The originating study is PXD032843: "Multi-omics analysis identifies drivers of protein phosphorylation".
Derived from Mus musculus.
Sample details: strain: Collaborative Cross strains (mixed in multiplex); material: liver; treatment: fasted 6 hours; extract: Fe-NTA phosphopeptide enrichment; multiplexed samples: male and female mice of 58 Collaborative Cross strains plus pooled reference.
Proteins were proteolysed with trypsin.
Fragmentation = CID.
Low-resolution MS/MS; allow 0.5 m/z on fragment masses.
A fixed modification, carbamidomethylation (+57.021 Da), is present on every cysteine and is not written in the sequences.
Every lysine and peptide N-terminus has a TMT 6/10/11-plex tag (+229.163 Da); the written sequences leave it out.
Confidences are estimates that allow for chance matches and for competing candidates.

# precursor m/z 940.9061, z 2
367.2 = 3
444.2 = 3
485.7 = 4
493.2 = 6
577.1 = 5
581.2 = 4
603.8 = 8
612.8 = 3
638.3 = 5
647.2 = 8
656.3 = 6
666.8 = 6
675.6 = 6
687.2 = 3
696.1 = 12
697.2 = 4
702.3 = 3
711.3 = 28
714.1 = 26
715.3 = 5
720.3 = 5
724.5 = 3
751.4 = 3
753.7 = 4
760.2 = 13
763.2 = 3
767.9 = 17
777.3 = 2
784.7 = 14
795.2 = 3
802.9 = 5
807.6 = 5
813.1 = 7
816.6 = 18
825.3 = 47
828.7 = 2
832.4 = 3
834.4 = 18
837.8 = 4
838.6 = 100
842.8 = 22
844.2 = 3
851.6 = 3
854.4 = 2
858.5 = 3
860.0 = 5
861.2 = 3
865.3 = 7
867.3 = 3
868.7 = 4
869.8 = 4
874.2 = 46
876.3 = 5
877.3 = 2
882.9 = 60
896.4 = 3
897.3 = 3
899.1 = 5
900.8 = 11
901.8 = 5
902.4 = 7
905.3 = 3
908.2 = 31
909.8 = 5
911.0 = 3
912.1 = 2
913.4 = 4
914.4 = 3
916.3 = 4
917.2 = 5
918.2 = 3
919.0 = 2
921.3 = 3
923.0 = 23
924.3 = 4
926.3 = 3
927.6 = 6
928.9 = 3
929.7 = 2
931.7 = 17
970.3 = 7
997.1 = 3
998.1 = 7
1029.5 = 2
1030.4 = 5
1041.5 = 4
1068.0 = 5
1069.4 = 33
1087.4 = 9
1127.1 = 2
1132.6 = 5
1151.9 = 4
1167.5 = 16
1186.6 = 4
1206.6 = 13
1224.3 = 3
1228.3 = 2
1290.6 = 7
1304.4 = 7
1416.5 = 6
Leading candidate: HGS(ph)YENAVHSGALDD
Chance of being right: 99%
Chemical formula: C73[13C]4H115N21[15N]O31P
Calculated monoisotopic mass: 1879.7941 Da
Intensity explained: 43%
Bonds covered: 7 of 14
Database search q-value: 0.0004
From protein: T-complex protein 1 subunit alpha (Tcp1, P11983)
Position in protein: 542-556
Organism: Mus musculus
Observed mass: 1879.798 Da
Residues the ladder does not order: G2-S3, Y4-E5, N6-V8, S10-A12, L13-D14
Fragment assignments: 367.2 is b(1)+; 493.2 is b(3)-H3PO4+; 577.1 is y(6)+; 656.3 is b(4)-H3PO4+; 696.1 is y(7)-H2O+ or b(10)++; 711.3 is b(12)-H3PO4++; 714.1 is y(7)+; 715.3 is y(7)+ iso1; 760.2 is b(12)++; 767.9 is b(13)-H3PO4++; 825.3 is b(14)-H3PO4++; 865.3 is b(5)-H2O+; 874.2 is b(14)++; 882.9 is b(5)+; 931.7 is precursor-H2O++; 970.3 is b(7)-H3PO4+; 1069.4 is b(8)-H3PO4+; 1167.5 is b(8)+; 1206.6 is b(9)-H3PO4+; 1290.6 is y(12)+; 1304.4 is b(9)+; 1416.5 is y(14)-H3PO4+